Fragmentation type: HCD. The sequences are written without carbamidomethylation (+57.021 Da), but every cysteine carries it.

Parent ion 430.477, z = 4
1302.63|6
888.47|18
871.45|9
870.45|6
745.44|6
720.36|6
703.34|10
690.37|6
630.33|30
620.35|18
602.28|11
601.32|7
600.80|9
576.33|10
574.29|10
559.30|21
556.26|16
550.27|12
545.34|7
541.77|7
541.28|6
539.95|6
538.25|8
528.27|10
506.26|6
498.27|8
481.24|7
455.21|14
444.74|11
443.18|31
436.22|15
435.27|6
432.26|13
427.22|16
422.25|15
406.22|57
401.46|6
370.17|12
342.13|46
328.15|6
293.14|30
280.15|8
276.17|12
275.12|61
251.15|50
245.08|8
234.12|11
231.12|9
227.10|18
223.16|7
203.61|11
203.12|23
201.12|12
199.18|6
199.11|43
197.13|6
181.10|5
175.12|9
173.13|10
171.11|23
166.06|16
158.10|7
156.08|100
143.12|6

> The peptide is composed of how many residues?
15 residues in total.

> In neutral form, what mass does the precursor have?
Using (m/z − 1.00728) × 4, the mass is 1717.879 Da.

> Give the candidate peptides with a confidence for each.
TPEDIFKPTNGIIHH
ID confidence: 0.99

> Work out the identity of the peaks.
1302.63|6 ?
888.47|18 y8
871.45|9 y8-NH3
870.45|6 y8-H2O
745.44|6 ?
720.36|6 ?
703.34|10 b6
690.37|6 y6
630.33|30 ?
620.35|18 ?
602.28|11 int PEDIF
601.32|7 ?
600.80|9 b11(2+)
576.33|10 y5
574.29|10 ?
559.30|21 ?
556.26|16 b5
550.27|12 ?
545.34|7 ?
541.77|7 ?
541.28|6 ?
539.95|6 y14(3+)
538.25|8 b5-H2O
528.27|10 a5
506.26|6 b9-H2O(2+)
498.27|8 ?
481.24|7 ?
455.21|14 int PEDI
444.74|11 y8(2+)
443.18|31 b4
436.22|15 y8-NH3(2+)
435.27|6 ?
432.26|13 ?
427.22|16 ?
422.25|15 ?
406.22|57 y3
401.46|6 ?
370.17|12 int PTNG
342.13|46 int PED
328.15|6 b3
293.14|30 y2
280.15|8 ?
276.17|12 int FK
275.12|61 y2-H2O
251.15|50 int IH
245.08|8 int ED
234.12|11 ?
231.12|9 ?
227.10|18 int PE
223.16|7 int IH-CO
203.61|11 y3(2+)
203.12|23 ?
201.12|12 ?
199.18|6 ?
199.11|43 b2
197.13|6 ?
181.10|5 b2-H2O
175.12|9 ?
173.13|10 ?
171.11|23 a2
166.06|16 ?
158.10|7 ?
156.08|100 y1
143.12|6 ?

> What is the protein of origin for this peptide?
Tumor necrosis factor alpha-induced protein 3 (TNFAIP3, P21580), residues 25 to 39.

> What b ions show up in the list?
b2, b3, b4, b5, b6 and b11.

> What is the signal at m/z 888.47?
m/z 888.47 is y8: the last 8 residues (PTNGIIHH), charge 1+.